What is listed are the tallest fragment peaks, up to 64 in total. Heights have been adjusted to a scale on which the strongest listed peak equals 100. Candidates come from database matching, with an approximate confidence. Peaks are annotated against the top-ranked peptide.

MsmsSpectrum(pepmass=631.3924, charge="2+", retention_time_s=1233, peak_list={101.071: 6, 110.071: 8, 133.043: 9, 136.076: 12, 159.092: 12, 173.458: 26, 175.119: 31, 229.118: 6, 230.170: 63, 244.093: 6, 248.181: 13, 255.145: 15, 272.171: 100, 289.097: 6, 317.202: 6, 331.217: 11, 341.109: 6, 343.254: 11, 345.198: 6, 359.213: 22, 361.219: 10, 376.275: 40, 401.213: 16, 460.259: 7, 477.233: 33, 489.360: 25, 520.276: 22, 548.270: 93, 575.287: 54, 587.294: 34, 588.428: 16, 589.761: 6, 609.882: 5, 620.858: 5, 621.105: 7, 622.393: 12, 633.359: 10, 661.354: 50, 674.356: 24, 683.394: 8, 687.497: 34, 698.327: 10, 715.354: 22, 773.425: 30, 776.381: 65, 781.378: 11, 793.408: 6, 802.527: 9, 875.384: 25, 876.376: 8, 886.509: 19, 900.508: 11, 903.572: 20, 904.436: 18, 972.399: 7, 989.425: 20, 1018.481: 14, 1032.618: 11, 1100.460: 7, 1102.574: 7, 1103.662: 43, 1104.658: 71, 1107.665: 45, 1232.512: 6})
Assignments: y1 = 376.28; y2 = 489.36; y3 = 588.43; y4 = 687.50; y5 = 802.53; y6 = 903.57; b1 = 359.21; b2 = 460.26; b3 = 575.29; b4 = 674.36; b5 = 773.43; b6 = 886.51; a1 = 331.22; precursor-H2O 2+ = 622.39; cleaved tag = 230.17
First choice: (+229.16)-ETDVVLK(+229.16)
How sure: 99%
Other candidates: nothing close
Modified residues: a TMT 6/10/11-plex tag on the N-terminus and a TMT 6/10/11-plex tag on K7
Precursor mass error: +0.6 ppm
Share of listed intensity explained: 28%
Backbone bonds with an ion: 6 of 6
Source protein: A-kinase anchor protein 12 (AKAP12, Q02952)
Location: 1089-1095
Neutral mass: 1260.770 Da
Residues whose order the peaks leave open: none

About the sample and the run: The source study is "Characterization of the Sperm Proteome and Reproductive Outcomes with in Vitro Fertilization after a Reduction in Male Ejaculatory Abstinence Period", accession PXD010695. The material is from Homo sapiens. Sample conditions: material: sperm from semen; clinical group: normal. The protease here was trypsin. Note that the data were acquired on Orbitrap Fusion with HCD fragmentation.